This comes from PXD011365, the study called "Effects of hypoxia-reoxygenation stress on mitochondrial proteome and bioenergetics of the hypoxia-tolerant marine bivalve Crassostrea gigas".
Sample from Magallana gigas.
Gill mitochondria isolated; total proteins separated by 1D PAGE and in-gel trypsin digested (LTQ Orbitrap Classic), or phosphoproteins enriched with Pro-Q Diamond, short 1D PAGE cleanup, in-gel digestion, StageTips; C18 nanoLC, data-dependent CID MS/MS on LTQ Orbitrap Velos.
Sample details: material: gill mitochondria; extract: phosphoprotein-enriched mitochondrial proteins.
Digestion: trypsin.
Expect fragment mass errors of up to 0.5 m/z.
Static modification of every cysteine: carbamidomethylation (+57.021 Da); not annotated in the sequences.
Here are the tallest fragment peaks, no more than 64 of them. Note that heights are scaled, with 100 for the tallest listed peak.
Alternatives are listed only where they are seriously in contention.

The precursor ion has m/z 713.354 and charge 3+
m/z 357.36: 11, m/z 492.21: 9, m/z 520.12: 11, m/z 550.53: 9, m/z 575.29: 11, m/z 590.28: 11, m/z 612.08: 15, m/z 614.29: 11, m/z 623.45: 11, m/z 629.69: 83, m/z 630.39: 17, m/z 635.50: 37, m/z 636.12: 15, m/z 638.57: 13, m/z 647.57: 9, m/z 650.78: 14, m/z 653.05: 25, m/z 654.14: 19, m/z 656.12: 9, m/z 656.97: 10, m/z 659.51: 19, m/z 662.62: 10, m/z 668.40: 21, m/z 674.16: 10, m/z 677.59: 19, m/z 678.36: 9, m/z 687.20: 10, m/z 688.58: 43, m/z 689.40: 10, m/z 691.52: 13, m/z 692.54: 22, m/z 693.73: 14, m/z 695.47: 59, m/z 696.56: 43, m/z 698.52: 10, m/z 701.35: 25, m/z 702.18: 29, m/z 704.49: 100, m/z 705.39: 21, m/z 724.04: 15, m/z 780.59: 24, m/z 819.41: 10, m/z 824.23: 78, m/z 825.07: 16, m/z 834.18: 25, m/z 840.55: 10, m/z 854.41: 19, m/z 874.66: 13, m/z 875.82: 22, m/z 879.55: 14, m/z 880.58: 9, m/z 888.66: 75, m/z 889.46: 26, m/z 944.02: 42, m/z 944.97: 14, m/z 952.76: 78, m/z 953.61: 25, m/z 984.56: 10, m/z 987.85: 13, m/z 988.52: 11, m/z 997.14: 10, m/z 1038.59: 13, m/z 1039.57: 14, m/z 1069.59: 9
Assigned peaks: 492.21 is b4, 635.50 is y17(3+), 653.05 is y11(2+) or y18-H2O(3+), 674.16 is b6-H2O, 688.58 is y12(2+), 724.04 is y13(2+), 780.59 is y14(2+), 824.23 is y15(2+), 834.18 is b8, 854.41 is y7, 888.66 is y16(2+), 952.76 is y17(2+), 1038.59 is y9
Top candidate: YAQESLAAHEPSSIEQHLK (0.99)
Chemical formula: C93H144N26O32
Intensity explained: 31%
Backbone bonds with an ion: 9 of 18
Measured neutral mass: 2137.040 Da
Stretches of unproven order: Y1-A2, H9-E10, P11-S12, S13-K19